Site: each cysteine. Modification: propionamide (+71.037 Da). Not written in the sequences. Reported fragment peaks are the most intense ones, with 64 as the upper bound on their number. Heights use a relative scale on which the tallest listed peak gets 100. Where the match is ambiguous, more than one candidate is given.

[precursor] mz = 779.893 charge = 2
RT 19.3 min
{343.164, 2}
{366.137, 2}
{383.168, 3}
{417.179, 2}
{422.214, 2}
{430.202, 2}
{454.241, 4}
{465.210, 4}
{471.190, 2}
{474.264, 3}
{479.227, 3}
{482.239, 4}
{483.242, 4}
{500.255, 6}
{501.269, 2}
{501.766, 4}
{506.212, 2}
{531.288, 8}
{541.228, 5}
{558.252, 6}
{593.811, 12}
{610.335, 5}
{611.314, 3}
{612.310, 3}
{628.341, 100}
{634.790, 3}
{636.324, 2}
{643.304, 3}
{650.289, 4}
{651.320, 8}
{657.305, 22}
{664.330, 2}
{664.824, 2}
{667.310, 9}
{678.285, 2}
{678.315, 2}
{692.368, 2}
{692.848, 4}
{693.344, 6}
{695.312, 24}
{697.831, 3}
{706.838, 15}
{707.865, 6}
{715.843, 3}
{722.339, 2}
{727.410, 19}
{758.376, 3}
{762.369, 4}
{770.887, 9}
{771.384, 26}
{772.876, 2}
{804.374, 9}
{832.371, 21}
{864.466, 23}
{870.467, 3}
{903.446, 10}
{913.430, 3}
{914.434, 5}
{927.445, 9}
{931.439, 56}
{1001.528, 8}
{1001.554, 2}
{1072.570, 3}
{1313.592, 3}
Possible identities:
1. GSLDNAHHVPGGGNVK (secure, 99%)
Modifications: none; Chemical formula: C65H103N23O22; Monoisotopic mass: 1557.7648 Da; Explained intensity: 78%; Source protein: Microtubule-associated protein 2 (MAP2, P11137); Termini: one end was not made by the enzyme
Peak identities: y7 628.34, b9 931.44, precursor-NH3^2 771.38, b7 695.31, y9 864.47, b14^2 657.31, b8 832.37, y8 727.41, b15^2 706.84, y12^2 593.81, a9 903.45, precursor-H2O^2 770.89, a8 804.37, y13^2 651.32, y6 531.29, y10 1001.53, b6 558.25, y14^2 707.87, b6-NH3 541.23, internal PGGGNV 482.24, internal PGGGN 383.17, b15-H2O^2 697.83, b14 1313.59, y7-NH3 611.31, b9-H2O 913.43, y11 1072.57, y5 474.26, y10^2 501.27, b7-NH3 678.29, internal LDN 343.16

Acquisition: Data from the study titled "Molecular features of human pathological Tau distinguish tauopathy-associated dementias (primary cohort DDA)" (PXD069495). The sample analysed here came from Homo sapiens. The sample: material: cerebral cortex; clinical group: chronic traumatic encephalopathy; extract: sarkosyl-insoluble fraction. Digestion: trypsin. Recorded on timsTOF Pro.